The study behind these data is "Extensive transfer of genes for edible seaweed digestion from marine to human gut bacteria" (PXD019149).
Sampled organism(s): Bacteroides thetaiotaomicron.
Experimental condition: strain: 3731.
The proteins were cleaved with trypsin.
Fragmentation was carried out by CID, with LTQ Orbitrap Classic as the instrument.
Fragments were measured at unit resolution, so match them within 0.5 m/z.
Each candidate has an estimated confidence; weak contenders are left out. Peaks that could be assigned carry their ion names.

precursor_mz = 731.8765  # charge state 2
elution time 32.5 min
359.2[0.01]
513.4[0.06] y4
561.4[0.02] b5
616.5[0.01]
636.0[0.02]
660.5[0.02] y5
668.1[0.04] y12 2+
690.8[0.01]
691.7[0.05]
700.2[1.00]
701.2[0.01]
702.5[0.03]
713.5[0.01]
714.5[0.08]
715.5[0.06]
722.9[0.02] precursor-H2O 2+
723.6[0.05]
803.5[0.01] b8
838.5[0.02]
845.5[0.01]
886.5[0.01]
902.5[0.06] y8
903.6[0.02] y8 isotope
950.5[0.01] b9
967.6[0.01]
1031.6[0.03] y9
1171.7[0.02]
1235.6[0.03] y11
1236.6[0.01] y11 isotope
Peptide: KVGFEGGQM(ox)PLQR, 99%
Formula: C63H103N19O19S
Error: -0.9 ppm
Intensity explained: 19%
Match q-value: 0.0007
Order not fixed by the main ion series: G3-F4, G6-Q8, P10-R13